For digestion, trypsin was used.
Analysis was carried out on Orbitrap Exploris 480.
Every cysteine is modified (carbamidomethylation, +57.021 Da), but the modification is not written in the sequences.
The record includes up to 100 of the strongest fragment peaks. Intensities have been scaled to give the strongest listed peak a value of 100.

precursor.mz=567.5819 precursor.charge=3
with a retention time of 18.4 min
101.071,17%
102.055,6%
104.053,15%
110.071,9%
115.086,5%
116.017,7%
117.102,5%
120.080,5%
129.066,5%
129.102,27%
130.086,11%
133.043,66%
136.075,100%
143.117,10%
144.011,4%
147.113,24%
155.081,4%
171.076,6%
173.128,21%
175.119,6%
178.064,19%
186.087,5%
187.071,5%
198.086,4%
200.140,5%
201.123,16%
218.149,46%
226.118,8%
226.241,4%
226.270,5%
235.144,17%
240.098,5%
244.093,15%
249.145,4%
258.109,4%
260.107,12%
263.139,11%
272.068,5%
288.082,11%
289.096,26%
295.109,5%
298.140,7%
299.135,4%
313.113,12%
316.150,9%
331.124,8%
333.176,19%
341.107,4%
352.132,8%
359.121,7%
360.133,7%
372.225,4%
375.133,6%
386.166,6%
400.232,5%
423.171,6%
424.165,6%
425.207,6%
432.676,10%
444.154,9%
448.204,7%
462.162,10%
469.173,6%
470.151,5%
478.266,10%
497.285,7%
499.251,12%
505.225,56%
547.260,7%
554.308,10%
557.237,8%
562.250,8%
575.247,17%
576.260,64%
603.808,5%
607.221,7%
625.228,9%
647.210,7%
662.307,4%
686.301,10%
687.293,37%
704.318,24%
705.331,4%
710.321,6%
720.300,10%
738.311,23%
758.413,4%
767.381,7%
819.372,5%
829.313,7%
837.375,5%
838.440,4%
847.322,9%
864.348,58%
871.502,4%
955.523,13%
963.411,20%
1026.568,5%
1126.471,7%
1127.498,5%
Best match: LSDAGMYVCQAGDDAK (confidence 0.99)
Mods: only the fixed ones
Molecular formula: C69H109N19O27S2
Monoisotopic mass: 1699.7182 Da
Explained intensity: 72%
Bonds covered: 12 of 15
Precursor neutral mass: 1699.724 Da
What each peak is: y1 at 147.113, y2 at 218.149, y3 at 333.176, y4 at 448.204, y5 at 505.225, y6 at 576.260, y7 at 704.318, y8 at 864.348, y8²⁺ at 432.676, y9 at 963.411, y10 at 1126.471, b2 at 201.123, b3 at 316.150, b6 at 575.247, b7 at 738.311, b8 at 837.375, y1-H2O at 129.102, y1-NH3 at 130.086, y2-H2O at 200.140, y7-NH3 at 687.293, y8-NH3 at 847.322, y8-NH3²⁺ at 424.165, b3-H2O at 298.140, b6-H2O at 557.237, b7-H2O at 720.300, b8-H2O at 819.372, a2 at 173.128, internal-AG at 129.066, internal-DA at 187.071, internal-YV-CO at 235.144, internal-DAG at 244.093, internal-VC at 260.107, internal-YV at 263.139, internal-GDD at 288.082, internal-CQ at 289.096, internal-MY at 295.109, internal-SDAG at 331.124, internal-GMY at 352.132, internal-AGDD at 359.121, internal-CQA at 360.133, internal-DAGM at 375.133, internal-YVC at 423.171, Imm-Q at 101.071, Imm-M at 104.053, Imm-C(cam) at 133.043, Imm-Y at 136.075